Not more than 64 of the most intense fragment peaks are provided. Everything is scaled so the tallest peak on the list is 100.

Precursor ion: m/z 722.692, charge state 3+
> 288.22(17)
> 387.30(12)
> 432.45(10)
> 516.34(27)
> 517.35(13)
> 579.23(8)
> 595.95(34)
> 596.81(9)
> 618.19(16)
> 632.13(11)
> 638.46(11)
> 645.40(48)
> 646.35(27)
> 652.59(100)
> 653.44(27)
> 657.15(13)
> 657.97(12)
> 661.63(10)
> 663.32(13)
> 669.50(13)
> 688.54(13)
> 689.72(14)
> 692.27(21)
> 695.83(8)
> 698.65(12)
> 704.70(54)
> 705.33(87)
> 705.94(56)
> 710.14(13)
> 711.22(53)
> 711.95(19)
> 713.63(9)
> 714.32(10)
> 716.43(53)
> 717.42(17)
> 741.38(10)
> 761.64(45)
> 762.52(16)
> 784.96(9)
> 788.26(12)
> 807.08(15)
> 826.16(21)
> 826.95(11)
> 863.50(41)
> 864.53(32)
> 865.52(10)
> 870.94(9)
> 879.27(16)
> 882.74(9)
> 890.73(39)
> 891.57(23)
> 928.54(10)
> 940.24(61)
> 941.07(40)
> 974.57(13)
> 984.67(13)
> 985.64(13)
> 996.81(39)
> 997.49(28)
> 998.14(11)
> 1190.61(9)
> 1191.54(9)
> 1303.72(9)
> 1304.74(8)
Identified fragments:
288.22: y2
387.30: y3
432.45: y7++
516.34: y4
595.95: b10++
645.40: y5
652.59: b11++
716.43: y6
717.42: y6 iso1
761.64: b13++
826.16: b14++
863.50: y7
890.73: b15++
940.24: b16++
974.57: y16++
996.81: b17++
1190.61: b10
1303.72: b11
1304.74: b11 iso1
Proposed sequence: AFGVEHWAYELFAEEVIR (99%)
Intensity explained: 42%

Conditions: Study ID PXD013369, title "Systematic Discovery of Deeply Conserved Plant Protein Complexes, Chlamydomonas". Species of origin: Chlamydomonas reinhardtii. The sample: run type: fraction series; strain: UTEX 2337 (cell wall-less); material: whole cells; extract: nuclear extract (CelLytic PN kit); method: size exclusion fractionation (BioSep-SEC-s4000), Orbitrap Fusion; fraction: 27. Proteins were digested with trypsin. Fragment tolerance: 0.5 m/z.